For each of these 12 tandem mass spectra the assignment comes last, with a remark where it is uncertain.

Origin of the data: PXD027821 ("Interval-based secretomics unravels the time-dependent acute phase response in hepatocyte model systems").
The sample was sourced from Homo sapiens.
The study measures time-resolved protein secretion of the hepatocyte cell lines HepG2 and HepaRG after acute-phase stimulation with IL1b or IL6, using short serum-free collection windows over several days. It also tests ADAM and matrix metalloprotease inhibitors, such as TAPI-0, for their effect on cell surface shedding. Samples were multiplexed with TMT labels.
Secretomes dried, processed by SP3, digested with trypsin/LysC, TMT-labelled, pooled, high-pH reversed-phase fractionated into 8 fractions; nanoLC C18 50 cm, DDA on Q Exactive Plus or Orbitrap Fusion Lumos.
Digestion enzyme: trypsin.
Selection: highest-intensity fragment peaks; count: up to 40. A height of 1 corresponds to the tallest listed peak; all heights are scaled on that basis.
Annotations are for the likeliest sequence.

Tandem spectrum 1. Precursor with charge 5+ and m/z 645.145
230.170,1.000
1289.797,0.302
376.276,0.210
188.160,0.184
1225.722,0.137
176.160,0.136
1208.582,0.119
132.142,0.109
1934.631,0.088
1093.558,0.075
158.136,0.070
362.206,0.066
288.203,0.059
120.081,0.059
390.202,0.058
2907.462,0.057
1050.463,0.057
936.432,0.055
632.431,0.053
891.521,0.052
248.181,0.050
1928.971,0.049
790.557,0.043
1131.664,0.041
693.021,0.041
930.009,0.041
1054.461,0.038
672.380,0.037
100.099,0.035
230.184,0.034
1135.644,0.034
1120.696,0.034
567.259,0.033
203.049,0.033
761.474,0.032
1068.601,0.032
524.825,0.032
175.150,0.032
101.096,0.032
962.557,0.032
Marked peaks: 376.276 = y1 +K(tmt), 790.557 = y3 +GK(tmt), 524.825 = y5²⁺ +EE, 390.202 = b1 +(tmt)-C(cam), 1093.558 = b5, 1208.582 = b6 +D, 362.206 = a1, 120.081 = immonium F, 230.170 = intact tag
Rank 1: (tmt)-C(cam)C(cam)K(tmt)ADDK(tmt)ETC(cam)FAEEGK(tmt)K(tmt) - 90%
Formula: C123[13C]20H234N29[15N]5O42S3
Intensity explained: 45%
Protein: Albumin (ALB, P02768)
Protein's organism: Homo sapiens
Stretches of unproven order: C2-D5, K7-A12, G15-K16

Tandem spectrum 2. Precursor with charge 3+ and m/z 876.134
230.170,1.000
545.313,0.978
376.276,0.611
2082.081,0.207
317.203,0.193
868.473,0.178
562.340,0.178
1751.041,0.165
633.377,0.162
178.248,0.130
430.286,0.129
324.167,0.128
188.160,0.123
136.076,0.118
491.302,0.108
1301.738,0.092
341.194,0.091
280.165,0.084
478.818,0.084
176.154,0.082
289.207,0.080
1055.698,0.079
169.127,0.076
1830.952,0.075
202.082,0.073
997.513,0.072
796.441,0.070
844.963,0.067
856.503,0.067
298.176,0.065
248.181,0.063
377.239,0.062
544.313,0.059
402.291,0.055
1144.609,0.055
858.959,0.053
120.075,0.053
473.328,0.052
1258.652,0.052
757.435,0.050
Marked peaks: 376.276 = y1 +K(tmt), 491.302 = y2 +D, 562.340 = y3 +A, 633.377 = y4 +A, 796.441 = y5 +Y, 997.513 = y7 +SN, 2082.081 = y17, 317.203 = b1 +(tmt)-S, 430.286 = b2 +L, 545.313 = b3 +D, 858.959 = b14²⁺, 1830.952 = b15 +N, 868.473 = b6-NH3, 289.207 = a1, 402.291 = a2, 202.082 = int SN, 280.165 = int PVT-H2O, 298.176 = int PVT, 341.194 = int PSR, 544.313 = int PVTFV, 136.076 = immonium Y, 230.170 = intact tag
Rank 1: (tmt)-SLDPSRPVTFVSNSNYAADK(tmt) - 99%
Formula: C110[13C]8H186N28[15N]2O37
Intensity explained: 76%
Protein: Beta-glucuronidase (GUSB, P08236)
Protein's organism: Homo sapiens
Stretches of unproven order: P4-N13

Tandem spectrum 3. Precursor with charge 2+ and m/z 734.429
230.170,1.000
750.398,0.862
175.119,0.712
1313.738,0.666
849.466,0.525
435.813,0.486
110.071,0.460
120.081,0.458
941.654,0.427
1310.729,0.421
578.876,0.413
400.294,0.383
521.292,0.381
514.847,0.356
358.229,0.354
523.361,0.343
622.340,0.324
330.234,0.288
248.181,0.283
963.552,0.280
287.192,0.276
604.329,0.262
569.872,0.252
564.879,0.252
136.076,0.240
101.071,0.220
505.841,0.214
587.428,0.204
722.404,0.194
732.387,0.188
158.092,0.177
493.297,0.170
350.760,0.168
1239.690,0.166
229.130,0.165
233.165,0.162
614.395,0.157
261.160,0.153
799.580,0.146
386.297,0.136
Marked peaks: 175.119 = y1 +R, 287.192 = b1 +(tmt)-G, 358.229 = b2 +A, 521.292 = b3 +Y, 622.340 = b4 +T, 750.398 = b5 +Q, 849.466 = b6 +V, 158.092 = y1-NH3, 229.130 = y2-NH3, 604.329 = b4-H2O, 732.387 = b5-H2O, 330.234 = a2, 493.297 = a3, 722.404 = a5, 233.165 = int IF-CO, 261.160 = int IF, 101.071 = immonium Q, 120.081 = immonium F, 136.076 = immonium Y, 230.170 = intact tag
Rank 1: (tmt)-GAYTQVIFLAR - 99%
Formula: C66[13C]4H111N16[15N]O17
Intensity explained: 53%
Protein: Lysosomal alpha-glucosidase (GAA, P10253)
Protein's organism: Homo sapiens
Stretches of unproven order: I7-A10

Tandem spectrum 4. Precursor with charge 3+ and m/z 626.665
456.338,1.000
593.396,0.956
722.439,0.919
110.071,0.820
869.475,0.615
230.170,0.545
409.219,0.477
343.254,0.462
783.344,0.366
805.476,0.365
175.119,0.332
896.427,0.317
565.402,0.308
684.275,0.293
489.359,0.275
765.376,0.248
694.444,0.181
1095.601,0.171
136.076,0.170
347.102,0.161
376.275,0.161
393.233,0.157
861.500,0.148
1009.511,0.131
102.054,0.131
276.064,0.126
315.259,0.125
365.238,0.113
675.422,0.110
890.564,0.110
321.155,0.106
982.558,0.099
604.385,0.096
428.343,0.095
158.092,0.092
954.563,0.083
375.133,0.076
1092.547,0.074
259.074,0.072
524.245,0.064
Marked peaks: 175.119 = y1 +R, 409.219 = y3 +AY, 524.245 = y4 +D, 684.275 = y5 +C(cam), 783.344 = y6 +V, 896.427 = y7 +L, 1009.511 = y8 +I, 343.254 = b1 +(tmt)-L, 456.338 = b2 +L, 593.396 = b3 +H, 722.439 = b4 +E, 869.475 = b5 +M(ox), 982.558 = b6 +I, 158.092 = y1-NH3, 321.155 = y2-NH3, 1092.547 = y9-CH4SO, 805.476 = b5-CH4SO, 315.259 = a1, 428.343 = a2, 565.402 = a3, 694.444 = a4, 954.563 = a6, 276.064 = int C(cam)D, 347.102 = int C(cam)DA, 375.133 = int VC(cam)D, 102.054 = immonium E, 110.071 = immonium H, 136.076 = immonium Y, 230.170 = intact tag
Rank 1: (tmt)-LLHEM(ox)ILVC(cam)DAYR - 99%
Formula: C80[13C]4H137N20[15N]O23S2
Intensity explained: 85%
Protein: Coatomer subunit beta (COPB1, P53618)
Protein's organism: Homo sapiens
Stretches of unproven order: A11-Y12

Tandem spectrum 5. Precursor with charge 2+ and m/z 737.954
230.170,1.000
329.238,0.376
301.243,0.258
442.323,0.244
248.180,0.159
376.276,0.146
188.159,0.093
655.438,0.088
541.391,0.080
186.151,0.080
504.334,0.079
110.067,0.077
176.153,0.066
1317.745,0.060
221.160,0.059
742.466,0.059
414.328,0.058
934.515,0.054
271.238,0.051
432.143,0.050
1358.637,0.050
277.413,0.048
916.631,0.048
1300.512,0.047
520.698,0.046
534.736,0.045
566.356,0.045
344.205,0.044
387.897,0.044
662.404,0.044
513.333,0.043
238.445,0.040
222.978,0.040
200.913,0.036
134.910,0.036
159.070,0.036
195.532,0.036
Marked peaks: 376.276 = y1 +K(tmt), 504.334 = y2 +Q, 662.404 = y4 +SA, 934.515 = y7 +NSA, 329.238 = b1 +(tmt)-V, 442.323 = b2 +L, 541.391 = b3 +V, 655.438 = b4 +N, 742.466 = b5 +S, 301.243 = a1, 414.328 = a2, 230.170 = intact tag
Rank 1: (tmt)-VLVNSASAQK(tmt) - 99%
Formula: C59[13C]8H117N15[15N]2O19
Intensity explained: 64%
Protein: CLIP-associating protein 2 (CLASP2, O75122)
Protein's organism: Homo sapiens
Stretches of unproven order: S7-A8

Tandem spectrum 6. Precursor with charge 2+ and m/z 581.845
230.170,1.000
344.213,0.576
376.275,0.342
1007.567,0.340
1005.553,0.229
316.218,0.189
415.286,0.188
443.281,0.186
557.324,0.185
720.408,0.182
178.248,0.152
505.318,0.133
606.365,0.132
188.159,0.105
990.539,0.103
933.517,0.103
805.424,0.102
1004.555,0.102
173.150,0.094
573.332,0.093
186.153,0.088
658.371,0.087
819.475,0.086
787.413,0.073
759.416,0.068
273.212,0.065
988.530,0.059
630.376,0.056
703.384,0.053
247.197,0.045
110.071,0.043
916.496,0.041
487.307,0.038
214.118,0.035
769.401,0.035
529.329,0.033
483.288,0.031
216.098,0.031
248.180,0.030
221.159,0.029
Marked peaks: 376.275 = y1 +K(tmt), 720.408 = y5, 819.475 = y6 +V, 344.213 = b1 +(tmt)-N, 443.281 = b2 +V, 787.413 = b6, 703.384 = y5-NH3, 769.401 = b6-H2O, 316.218 = a1, 415.286 = a2, 759.416 = a6, 573.332 = prec-NH3²⁺, 230.170 = intact tag
Rank 1: (tmt)-NVSADAK(tmt) - 65%; else other - 35%

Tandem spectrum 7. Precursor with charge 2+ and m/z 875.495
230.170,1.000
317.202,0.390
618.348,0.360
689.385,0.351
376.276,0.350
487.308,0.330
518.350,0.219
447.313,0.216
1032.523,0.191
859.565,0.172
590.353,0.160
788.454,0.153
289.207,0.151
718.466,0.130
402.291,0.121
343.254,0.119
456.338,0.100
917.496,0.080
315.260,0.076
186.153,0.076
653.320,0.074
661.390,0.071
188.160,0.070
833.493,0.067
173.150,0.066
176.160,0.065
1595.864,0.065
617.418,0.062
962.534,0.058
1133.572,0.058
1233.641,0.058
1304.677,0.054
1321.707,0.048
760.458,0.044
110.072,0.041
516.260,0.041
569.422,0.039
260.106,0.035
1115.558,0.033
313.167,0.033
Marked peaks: 376.276 = y1 +K(tmt), 447.313 = y2 +A, 518.350 = y3 +A, 617.418 = y4 +V, 718.466 = y5 +T, 833.493 = y6 +D, 962.534 = y7 +E, 317.202 = b1 +(tmt)-S, 487.308 = b3 +LG, 618.348 = b4 +M, 689.385 = b5 +A, 788.454 = b6 +V, 917.496 = b7 +E, 1032.523 = b8 +D, 1133.572 = b9 +T, 1115.558 = b9-H2O, 289.207 = a1, 402.291 = a2, 590.353 = a4, 661.390 = a5, 760.458 = a6, 260.106 = int GMA, 230.170 = intact tag
Rank 1: (tmt)-SLGMAVEDTVAAK(tmt) - 99%
Formula: C70[13C]8H134N16[15N]2O24S
Intensity explained: 79%
Protein: Ketimine reductase mu-crystallin (CRYM, Q14894)
Protein's organism: Homo sapiens
Stretches of unproven order: L2-G3

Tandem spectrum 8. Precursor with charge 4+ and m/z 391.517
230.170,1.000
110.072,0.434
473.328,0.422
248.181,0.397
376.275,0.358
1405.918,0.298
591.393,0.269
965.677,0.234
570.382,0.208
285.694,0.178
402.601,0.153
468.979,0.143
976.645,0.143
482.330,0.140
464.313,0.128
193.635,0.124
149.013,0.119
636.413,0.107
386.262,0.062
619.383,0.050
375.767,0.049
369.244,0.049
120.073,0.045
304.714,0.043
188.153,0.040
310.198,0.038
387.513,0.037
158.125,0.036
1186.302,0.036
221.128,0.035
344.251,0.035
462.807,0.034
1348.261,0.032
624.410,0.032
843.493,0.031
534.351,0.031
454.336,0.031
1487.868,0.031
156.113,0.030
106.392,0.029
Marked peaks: 376.275 = y1 +K(tmt), 473.328 = y2 +P, 570.382 = y3 +P, 285.694 = y3²⁺, 636.413 = b3 +(tmt)-RLH, 482.330 = b2-NH3, 619.383 = b3-NH3, 310.198 = b3-NH3²⁺, 976.645 = b4-NH3, 110.072 = immonium H, 230.170 = intact tag
Rank 1: (tmt)-RLHK(tmt)PPK(tmt) - 95%
Formula: C64[13C]12H130N17[15N]3O14
Intensity explained: 54%
Protein: Alpha-actinin-1 (ACTN1, P12814)
Protein's organism: Homo sapiens
Stretches of unproven order: R1-H3

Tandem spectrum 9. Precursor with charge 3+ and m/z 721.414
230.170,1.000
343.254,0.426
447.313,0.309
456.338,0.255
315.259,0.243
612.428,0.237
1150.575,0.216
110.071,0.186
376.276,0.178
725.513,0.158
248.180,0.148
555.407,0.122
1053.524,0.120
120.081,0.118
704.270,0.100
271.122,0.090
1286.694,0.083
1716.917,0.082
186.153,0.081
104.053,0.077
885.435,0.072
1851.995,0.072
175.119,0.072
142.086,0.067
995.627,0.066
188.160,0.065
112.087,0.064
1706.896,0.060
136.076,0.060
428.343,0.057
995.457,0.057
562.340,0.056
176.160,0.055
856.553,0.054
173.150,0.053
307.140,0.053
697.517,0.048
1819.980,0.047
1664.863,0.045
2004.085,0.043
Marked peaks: 376.276 = y1 +K(tmt), 447.313 = y2 +A, 562.340 = y3 +D, 885.435 = y5 +YC(cam), 1053.524 = y7 +PA, 1150.575 = y8 +P, 1706.896 = y13, 1819.980 = y14 +I, 343.254 = b1 +(tmt)-L, 456.338 = b2 +I, 555.407 = b3 +V, 612.428 = b4 +G, 725.513 = b5 +L, 856.553 = b6 +M, 995.627 = b7-NH3, 315.259 = a1, 428.343 = a2, 697.517 = a5, 704.270 = int PPAYC(cam)D, 104.053 = immonium M, 112.087 = immonium R-NH3, 136.076 = immonium Y, 230.170 = intact tag
Rank 1: (tmt)-LIVGLMRPPAYC(cam)DAK(tmt) - 99%
Formula: C92[13C]8H166N22[15N]2O24S2
Intensity explained: 75%
Protein: Annexin A6 (ANXA6, P08133)
Protein's organism: Homo sapiens
Stretches of unproven order: P9-A10, Y11-C12

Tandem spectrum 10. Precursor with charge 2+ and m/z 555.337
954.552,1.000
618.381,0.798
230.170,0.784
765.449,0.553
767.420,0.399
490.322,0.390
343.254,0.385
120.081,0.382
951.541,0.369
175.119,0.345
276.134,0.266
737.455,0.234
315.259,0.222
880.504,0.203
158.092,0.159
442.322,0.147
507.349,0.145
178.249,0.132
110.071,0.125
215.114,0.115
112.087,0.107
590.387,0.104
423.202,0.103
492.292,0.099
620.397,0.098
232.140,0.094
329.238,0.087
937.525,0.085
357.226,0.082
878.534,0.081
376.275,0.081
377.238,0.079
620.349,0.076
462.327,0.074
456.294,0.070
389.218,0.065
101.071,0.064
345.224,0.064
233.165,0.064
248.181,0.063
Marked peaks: 175.119 = y1 +R, 232.140 = y2 +G, 345.224 = y3 +I, 492.292 = y4 +F, 620.349 = y5 +Q, 767.420 = y6 +F, 343.254 = b1 +(tmt)-L, 490.322 = b2 +F, 618.381 = b3 +Q, 765.449 = b4 +F, 878.534 = b5 +I, 158.092 = y1-NH3, 215.114 = y2-NH3, 315.259 = a1, 462.327 = a2, 590.387 = a3, 737.455 = a4, 276.134 = int FQ, 389.218 = int QFI, 423.202 = int FQF, 101.071 = immonium Q, 112.087 = immonium R-NH3, 120.081 = immonium F, 230.170 = intact tag
Rank 1: (tmt)-LFQFIGR - 99%
Formula: C51[13C]4H85N12[15N]O11
Intensity explained: 68%
Protein: Vacuolar protein sorting-associated protein 18 homolog (VPS18, Q9P253)
Protein's organism: Homo sapiens
Stretches of unproven order: none

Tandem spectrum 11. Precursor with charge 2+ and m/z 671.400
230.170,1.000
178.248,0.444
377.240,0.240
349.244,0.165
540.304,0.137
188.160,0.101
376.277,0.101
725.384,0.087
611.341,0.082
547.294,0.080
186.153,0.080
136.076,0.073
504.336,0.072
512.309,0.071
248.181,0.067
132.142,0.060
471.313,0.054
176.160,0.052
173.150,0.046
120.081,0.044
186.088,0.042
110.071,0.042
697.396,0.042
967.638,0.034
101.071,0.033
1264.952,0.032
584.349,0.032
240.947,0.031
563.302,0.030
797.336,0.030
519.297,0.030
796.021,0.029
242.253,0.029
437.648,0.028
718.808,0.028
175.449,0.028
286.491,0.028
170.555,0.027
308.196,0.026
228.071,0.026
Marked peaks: 376.277 = y1 +K(tmt), 504.336 = y2 +Q, 377.240 = b1 +(tmt)-F, 540.304 = b2 +Y, 611.341 = b3 +A, 725.384 = b4 +N, 349.244 = a1, 512.309 = a2, 101.071 = immonium Q, 120.081 = immonium F, 136.076 = immonium Y, 230.170 = intact tag
Rank 1: (tmt)-FYANLQK(tmt) - 98%
Formula: C58[13C]8H102N12[15N]2O15
Intensity explained: 57%
Protein: StAR-related lipid transfer protein 5 (STARD5, Q9NSY2)
Protein's organism: Homo sapiens
Stretches of unproven order: none

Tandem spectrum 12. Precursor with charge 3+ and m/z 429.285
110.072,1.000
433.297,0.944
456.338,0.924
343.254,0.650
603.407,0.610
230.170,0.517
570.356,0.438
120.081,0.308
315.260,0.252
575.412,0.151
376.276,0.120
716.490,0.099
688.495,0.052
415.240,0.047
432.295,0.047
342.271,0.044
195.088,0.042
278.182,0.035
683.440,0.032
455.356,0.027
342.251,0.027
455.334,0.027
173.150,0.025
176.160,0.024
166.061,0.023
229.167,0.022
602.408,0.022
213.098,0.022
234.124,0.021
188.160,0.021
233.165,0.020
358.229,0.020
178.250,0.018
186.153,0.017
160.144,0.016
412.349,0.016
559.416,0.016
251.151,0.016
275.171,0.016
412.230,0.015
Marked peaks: 376.276 = y1 +K(tmt), 433.297 = y2 +G, 570.356 = y3 +H, 683.440 = y4 +L, 343.254 = b1 +(tmt)-I, 456.338 = b2 +I, 603.407 = b3 +F, 716.490 = b4 +L, 315.260 = a1, 575.412 = a3, 688.495 = a4, 195.088 = int HG, 251.151 = int LH, 110.072 = immonium H, 120.081 = immonium F, 230.170 = intact tag
Rank 1: (tmt)-IIFLHGK(tmt) - 99%
Formula: C57[13C]8H106N12[15N]2O12
Intensity explained: 91%
Protein: m7GpppX diphosphatase (DCPS, Q96C86)
Protein's organism: Homo sapiens
Stretches of unproven order: none